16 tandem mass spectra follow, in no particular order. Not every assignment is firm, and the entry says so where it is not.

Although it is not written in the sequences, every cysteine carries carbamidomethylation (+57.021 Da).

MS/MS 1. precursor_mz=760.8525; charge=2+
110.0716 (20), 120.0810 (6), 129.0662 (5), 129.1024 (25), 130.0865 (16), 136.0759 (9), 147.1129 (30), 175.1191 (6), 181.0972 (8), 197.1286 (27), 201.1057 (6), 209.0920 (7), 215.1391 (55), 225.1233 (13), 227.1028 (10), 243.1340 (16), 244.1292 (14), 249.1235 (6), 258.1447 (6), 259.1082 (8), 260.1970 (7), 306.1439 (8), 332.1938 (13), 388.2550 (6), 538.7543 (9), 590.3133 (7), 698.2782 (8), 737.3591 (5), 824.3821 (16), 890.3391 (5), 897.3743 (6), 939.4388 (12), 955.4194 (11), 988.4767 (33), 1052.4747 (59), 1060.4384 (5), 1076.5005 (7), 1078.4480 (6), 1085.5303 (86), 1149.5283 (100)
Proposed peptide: EIEPPMSM[+15.9949]SDQLK - 99%
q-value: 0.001; Protein match: Uncharacterized protein LOC118279296 isoform X3 (LOC118279296, A0A9R0DX23)
Ions assigned:
mz,ion
1149.5283,y_10
1085.5303,y_10-CH4SO
1052.4747,y_9
215.1391,a_2
988.4767,y_9-CH4SO
147.1129,y_1
129.1024,y_1-H2O
243.1340,b_2
130.0865,y_1-NH3
824.3821,y_7
225.1233,b_2-H2O
955.4194,y_8
227.1028,int. EP
209.0920,int. EP-H2O
260.1970,y_2
590.3133,y_5
388.2550,y_3

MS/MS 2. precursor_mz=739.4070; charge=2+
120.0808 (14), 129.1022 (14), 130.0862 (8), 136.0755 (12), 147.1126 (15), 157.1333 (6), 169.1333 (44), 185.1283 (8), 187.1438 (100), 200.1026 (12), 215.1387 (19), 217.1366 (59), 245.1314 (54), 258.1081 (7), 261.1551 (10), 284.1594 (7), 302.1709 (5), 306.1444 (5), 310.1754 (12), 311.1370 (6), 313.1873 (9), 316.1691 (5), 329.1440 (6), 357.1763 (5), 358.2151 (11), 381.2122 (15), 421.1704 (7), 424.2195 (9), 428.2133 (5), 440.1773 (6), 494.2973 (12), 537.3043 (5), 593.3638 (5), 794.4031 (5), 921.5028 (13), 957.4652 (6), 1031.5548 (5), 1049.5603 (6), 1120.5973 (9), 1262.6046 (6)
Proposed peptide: LMLAQAQEVIAYK - 99%
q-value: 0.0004
Ions assigned:
mz,ion
217.1366,a_2
245.1314,b_2
147.1126,y_1
381.2122,y_3
129.1022,y_1-H2O
921.5028,y_8
136.0755,imm Y
494.2973,y_4
200.1026,int. AQ
310.1754,y_2
358.2151,b_3
1120.5973,y_10
313.1873,int. LAQ
185.1283,int. LA
130.0862,y_1-NH3
258.1081,int. QE
157.1333,int. LA-CO
311.1370,int. AQE-H2O
329.1440,int. AQE
1049.5603,y_9
593.3638,y_5
1031.5548,y_9-H2O
316.1691,int. MLA
428.2133,int. AQEV
357.1763,int. QEV

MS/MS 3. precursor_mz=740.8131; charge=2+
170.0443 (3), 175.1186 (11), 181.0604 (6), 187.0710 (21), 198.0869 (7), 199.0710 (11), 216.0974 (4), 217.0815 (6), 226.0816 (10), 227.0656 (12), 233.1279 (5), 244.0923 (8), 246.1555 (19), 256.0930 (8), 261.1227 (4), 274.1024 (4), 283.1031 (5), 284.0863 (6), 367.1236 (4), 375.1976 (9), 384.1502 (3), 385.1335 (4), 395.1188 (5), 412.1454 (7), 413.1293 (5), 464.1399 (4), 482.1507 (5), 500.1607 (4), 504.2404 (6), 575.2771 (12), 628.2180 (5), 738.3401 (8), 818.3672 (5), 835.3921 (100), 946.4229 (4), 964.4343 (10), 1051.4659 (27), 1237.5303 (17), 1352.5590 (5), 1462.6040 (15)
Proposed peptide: QDGESEPYAEEAR - 99%
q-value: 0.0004
Ions assigned:
mz,ion
835.3921,y_7
1051.4659,y_9
187.0710,int. GE
246.1555,y_2
1237.5303,y_11
575.2771,y_5
227.0656,b_2-NH3
175.1186,y_1
199.0710,int. ES-H2O
964.4343,y_8
226.0816,b_2-H2O
375.1976,y_3
244.0923,b_2
738.3401,y_6
256.0930,int. GES-H2O
412.1454,b_4-H2O
504.2404,y_4
217.0815,int. ES
284.0863,b_3-NH3
1352.5590,y_12
413.1293,b_4-NH3
818.3672,y_7-NH3
233.1279,int. PY-CO
628.2180,b_6-H2O
283.1031,b_3-H2O
274.1024,int. GES
216.0974,a_2
946.4229,y_8-H2O
261.1227,int. PY
500.1607,b_5-NH3

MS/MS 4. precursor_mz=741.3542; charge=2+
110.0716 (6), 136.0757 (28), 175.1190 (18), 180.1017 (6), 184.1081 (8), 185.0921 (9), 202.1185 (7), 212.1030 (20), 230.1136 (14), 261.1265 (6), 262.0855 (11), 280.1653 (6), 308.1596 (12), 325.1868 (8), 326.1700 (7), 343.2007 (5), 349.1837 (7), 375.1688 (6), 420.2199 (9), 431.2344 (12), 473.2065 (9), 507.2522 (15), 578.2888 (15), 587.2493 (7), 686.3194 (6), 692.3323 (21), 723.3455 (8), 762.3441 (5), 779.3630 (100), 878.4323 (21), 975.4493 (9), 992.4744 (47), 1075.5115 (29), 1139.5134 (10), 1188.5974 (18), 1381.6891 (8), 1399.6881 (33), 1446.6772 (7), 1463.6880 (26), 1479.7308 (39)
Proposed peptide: QTLM[+15.9949]NVSNASASSR - 99%
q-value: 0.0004
Ions assigned:
mz,ion
779.3630,y_8
992.4744,y_10
1075.5115,y_11-CH4SO
878.4323,y_9
692.3323,y_7
212.1030,b_2-H2O
175.1190,y_1
1188.5974,y_12-CH4SO
578.2888,y_6
507.2522,y_5
230.1136,b_2
262.0855,int. M[+15.9949]N
1139.5134,y_11
975.4493,b_9
420.2199,y_4
473.2065,b_4-NH3
325.1868,b_3-H2O
349.1837,y_3
326.1700,b_3-NH3
587.2493,b_5-NH3
202.1185,a_2
686.3194,b_6-NH3
261.1265,int. LM[+15.9949]
375.1688,int. LM[+15.9949]N
762.3441,y_8-NH3
343.2007,b_3

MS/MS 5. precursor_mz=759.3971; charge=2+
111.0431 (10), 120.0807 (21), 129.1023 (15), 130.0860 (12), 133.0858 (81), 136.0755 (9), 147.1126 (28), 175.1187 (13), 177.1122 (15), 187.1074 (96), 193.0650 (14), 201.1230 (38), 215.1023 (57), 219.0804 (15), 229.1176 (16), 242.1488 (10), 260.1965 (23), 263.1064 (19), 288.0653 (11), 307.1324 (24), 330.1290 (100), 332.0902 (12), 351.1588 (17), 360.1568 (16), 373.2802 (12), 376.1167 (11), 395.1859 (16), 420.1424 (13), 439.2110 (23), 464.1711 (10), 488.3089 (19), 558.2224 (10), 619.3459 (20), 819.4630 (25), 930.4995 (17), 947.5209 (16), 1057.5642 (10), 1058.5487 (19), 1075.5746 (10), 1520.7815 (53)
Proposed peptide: DVDLQQSIMDILK - 99%
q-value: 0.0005
Ions assigned:
mz,ion
330.1290,b_3
187.1074,a_2
215.1023,b_2
201.1230,int. SI
147.1126,y_1
819.4630,y_7
260.1965,y_2
619.3459,y_5
1058.5487,y_9-NH3
488.3089,y_4
930.4995,y_8-NH3
229.1176,int. DL
360.1568,int. IMD
947.5209,y_8
129.1023,y_1-H2O
373.2802,y_3
130.0860,y_1-NH3
1075.5746,y_9
1057.5642,y_9-H2O
242.1488,int. LQ

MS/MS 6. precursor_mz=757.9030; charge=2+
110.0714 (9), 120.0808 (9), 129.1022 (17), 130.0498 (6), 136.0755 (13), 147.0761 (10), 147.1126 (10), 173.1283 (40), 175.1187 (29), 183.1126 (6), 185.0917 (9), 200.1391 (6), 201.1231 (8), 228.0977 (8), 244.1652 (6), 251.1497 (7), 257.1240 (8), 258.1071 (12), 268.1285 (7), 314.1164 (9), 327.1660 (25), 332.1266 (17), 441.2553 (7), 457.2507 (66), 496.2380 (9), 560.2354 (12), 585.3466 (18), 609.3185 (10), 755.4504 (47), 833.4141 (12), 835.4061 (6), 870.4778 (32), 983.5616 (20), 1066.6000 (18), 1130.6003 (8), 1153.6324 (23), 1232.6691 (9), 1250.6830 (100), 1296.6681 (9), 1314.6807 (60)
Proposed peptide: SIPSM[+15.9949]IDGLKPGQR - 99%
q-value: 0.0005; Protein match: DNA topoisomerase 2 (LOC118272495, A0A2H1VFE3)
Ions assigned:
mz,ion
1250.6830,y_12-CH4SO
457.2507,y_4
1314.6807,y_12
755.4504,y_7
173.1283,a_2
870.4778,y_8
175.1187,y_1
1153.6324,y_11-CH4SO
983.5616,y_9
585.3466,y_5
1066.6000,y_10-CH4SO
332.1266,int. PSM[+15.9949]
560.2354,int. PSM[+15.9949]ID
609.3185,y_11++
185.0917,int. PS
314.1164,int. PSM[+15.9949]-H2O
1296.6681,y_12-H2O
201.1231,b_2
1130.6003,y_10
183.1126,b_2-H2O

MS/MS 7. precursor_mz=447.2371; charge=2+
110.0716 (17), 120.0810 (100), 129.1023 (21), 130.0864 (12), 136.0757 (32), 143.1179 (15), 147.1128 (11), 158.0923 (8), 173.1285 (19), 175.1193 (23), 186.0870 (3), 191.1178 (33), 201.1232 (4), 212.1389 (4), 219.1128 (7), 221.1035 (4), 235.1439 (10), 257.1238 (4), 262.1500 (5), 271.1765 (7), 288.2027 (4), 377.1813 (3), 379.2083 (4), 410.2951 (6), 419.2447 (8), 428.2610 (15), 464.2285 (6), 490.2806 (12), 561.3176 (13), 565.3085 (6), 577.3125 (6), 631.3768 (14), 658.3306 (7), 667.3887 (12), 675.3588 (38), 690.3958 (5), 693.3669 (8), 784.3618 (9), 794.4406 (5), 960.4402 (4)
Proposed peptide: AFNAAMLR - 98%
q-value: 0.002
Ions assigned:
mz,ion
120.0810,imm F
675.3588,y_6
191.1178,a_2
175.1193,y_1
561.3176,y_5
490.2806,y_4
158.0923,y_1-NH3
419.2447,y_3
219.1128,b_2
658.3306,y_6-NH3
271.1765,y_2-NH3
288.2027,y_2
257.1238,int. NAA
186.0870,int. NA

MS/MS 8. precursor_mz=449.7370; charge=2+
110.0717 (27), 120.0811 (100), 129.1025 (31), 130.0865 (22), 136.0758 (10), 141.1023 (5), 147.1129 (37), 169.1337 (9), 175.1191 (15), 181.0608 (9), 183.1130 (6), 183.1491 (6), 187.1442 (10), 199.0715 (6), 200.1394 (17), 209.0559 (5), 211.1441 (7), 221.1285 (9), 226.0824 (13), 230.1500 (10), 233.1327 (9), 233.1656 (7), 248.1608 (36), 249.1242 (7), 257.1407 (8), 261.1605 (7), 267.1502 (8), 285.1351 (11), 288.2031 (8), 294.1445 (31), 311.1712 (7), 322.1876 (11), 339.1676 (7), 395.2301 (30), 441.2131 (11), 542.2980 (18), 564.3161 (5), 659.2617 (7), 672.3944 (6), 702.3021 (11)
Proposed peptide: ENLFFTK - 85% or something unlisted - 15%
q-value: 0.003
Ions assigned:
mz,ion
120.0811,imm F
147.1129,y_1
248.1608,y_2
129.1025,y_1-H2O
395.2301,y_3
130.0865,y_1-NH3
542.2980,y_4
226.0824,b_2-H2O
230.1500,y_2-H2O
221.1285,int. FT-CO
261.1605,int. LF
233.1656,int. LF-CO
249.1242,int. FT
339.1676,b_3-H2O

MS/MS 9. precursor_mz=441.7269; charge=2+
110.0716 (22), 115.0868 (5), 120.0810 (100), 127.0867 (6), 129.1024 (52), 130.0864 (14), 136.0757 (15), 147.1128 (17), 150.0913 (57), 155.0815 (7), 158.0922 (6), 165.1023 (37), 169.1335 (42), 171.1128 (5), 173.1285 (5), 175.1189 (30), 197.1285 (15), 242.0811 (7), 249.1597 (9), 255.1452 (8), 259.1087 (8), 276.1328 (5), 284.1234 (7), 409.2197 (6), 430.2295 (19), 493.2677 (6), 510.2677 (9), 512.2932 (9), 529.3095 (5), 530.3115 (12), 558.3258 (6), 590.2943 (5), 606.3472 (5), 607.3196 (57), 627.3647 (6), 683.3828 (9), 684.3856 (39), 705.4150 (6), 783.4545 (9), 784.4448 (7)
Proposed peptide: FQPTYAR - 70% or something unlisted - 30%
Ions assigned:
mz,ion
120.0810,imm F
607.3196,y_5
175.1189,y_1
136.0757,imm Y
510.2677,y_4
259.1087,b_2-NH3
409.2197,y_3
158.0922,y_1-NH3
276.1328,b_2
590.2943,y_5-NH3

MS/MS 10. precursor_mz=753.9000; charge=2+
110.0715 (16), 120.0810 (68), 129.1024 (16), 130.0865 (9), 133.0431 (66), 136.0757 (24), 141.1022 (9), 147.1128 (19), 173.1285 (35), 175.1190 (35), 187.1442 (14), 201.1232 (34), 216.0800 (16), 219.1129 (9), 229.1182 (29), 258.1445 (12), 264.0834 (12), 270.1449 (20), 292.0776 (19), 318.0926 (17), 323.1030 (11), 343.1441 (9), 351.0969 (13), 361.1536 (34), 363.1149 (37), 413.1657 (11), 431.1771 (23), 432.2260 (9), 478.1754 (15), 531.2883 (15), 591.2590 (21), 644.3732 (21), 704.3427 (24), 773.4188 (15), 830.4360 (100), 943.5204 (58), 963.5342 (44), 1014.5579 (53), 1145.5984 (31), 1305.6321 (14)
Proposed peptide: IDSDIPCGYILIK - 80% or something unlisted - 20%
Ions assigned:
mz,ion
133.0431,imm C(cam)
963.5342,y_8
201.1232,a_2
229.1182,b_2
136.0757,imm Y
431.1771,b_4
147.1128,y_1
129.1024,y_1-H2O
413.1657,b_4-H2O
130.0865,y_1-NH3

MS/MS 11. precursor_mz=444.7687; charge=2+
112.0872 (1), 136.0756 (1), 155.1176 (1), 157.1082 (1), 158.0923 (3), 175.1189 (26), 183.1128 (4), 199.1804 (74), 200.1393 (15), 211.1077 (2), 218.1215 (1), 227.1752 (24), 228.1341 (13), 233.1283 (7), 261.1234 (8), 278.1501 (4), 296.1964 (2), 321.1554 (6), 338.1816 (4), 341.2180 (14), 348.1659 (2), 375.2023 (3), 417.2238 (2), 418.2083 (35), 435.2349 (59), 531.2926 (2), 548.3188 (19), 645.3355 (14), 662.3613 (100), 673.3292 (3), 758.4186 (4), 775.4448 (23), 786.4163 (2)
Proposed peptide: LLNIPYR - 95%
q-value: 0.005
Ions assigned:
mz,ion
662.3613,y_5
199.1804,a_2
435.2349,y_3
418.2083,y_3-NH3
175.1189,y_1
227.1752,b_2
775.4448,y_6
548.3188,y_4
200.1393,int. LN-CO
341.2180,b_3
645.3355,y_5-NH3
228.1341,int. LN
261.1234,int. PY
233.1283,int. PY-CO
321.1554,y_2-NH3
758.4186,y_6-NH3
338.1816,y_2
158.0923,y_1-NH3
417.2238,y_3-H2O
531.2926,y_4-NH3
112.0872,imm R-NH3
157.1082,y_1-H2O
136.0756,imm Y

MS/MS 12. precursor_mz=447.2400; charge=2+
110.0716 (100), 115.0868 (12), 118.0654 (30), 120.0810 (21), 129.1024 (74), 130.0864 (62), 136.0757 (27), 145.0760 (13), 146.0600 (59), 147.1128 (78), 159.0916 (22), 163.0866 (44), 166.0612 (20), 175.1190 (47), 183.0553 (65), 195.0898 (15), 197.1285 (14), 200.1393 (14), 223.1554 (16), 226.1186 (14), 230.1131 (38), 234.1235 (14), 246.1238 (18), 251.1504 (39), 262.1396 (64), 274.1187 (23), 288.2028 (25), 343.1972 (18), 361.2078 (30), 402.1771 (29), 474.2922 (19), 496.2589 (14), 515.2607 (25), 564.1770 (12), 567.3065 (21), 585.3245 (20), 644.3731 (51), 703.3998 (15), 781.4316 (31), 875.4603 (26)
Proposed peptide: none found

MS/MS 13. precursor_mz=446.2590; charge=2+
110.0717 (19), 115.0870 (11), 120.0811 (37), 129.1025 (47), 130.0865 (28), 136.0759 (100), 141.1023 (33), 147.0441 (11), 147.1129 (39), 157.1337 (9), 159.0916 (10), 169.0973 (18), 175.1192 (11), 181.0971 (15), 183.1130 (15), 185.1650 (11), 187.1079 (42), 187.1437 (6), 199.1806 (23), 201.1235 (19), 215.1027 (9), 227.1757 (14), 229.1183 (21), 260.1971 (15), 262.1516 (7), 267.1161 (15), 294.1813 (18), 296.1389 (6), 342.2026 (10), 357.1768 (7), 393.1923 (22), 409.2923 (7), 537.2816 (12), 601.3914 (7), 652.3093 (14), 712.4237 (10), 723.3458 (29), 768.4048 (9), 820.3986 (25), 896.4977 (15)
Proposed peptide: no reliable match

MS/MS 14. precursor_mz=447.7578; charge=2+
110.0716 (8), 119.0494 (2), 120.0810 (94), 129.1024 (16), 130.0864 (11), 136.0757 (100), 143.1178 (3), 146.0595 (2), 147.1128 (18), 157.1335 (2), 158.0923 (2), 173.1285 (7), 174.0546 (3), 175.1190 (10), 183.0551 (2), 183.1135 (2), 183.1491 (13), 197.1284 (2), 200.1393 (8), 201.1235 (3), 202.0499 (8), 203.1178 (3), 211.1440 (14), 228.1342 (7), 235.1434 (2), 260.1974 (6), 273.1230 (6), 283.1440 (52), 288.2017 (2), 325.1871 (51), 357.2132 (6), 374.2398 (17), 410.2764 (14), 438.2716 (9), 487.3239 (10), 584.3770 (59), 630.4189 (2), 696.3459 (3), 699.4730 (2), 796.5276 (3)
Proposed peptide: FYPLNIK - 95%
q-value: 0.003
Ions assigned:
mz,ion
136.0757,imm Y
120.0810,imm F
584.3770,y_5
283.1440,a_2
325.1871,int. PLN
147.1128,y_1
374.2398,y_3
129.1024,y_1-H2O
211.1440,int. PL
183.1491,int. PL-CO
130.0864,y_1-NH3
487.3239,y_4
438.2716,int. PLNI
200.1393,int. LN-CO
228.1342,int. LN
357.2132,y_3-NH3
260.1974,y_2

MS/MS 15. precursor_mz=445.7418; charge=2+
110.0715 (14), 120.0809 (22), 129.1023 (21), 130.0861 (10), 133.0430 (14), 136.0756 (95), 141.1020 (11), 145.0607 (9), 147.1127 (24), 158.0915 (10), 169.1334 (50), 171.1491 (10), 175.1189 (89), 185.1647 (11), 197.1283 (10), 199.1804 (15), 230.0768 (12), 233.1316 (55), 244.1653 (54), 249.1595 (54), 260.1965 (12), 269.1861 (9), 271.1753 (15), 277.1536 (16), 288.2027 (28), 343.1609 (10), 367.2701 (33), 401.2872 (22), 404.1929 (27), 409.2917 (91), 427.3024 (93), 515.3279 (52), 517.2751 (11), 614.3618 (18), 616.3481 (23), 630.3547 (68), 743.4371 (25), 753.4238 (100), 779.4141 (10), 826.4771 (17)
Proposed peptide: M[+15.9949]LDNLIR - 99%
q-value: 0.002
Ions assigned:
mz,ion
175.1189,y_1
630.3547,y_5
233.1316,a_2
515.3279,y_4
288.2027,y_2
743.4371,y_6
401.2872,y_3
271.1753,y_2-NH3
158.0915,y_1-NH3
197.1283,b_2-CH4SO
343.1609,int. LDN

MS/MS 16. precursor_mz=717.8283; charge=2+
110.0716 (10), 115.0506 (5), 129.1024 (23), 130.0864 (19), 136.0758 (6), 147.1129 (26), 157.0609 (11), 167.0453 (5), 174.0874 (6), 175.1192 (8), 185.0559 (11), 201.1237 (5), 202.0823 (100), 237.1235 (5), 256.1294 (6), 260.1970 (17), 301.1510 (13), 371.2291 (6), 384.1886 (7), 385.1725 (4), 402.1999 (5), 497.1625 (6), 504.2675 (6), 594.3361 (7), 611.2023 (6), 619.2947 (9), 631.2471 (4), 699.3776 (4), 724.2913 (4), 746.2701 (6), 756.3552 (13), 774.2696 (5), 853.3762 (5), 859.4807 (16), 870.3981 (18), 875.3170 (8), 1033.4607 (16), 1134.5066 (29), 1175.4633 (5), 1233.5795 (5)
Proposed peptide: unidentified

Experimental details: Species in the dataset: Spodoptera frugiperda and Trichoplusia ni. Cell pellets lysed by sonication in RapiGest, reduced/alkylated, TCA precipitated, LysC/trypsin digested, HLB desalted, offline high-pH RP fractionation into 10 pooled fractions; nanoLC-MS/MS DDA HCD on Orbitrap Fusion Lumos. Digestion: trypsin. Processing: isotope clusters collapsed and converted to charge 1; other peaks left as measured.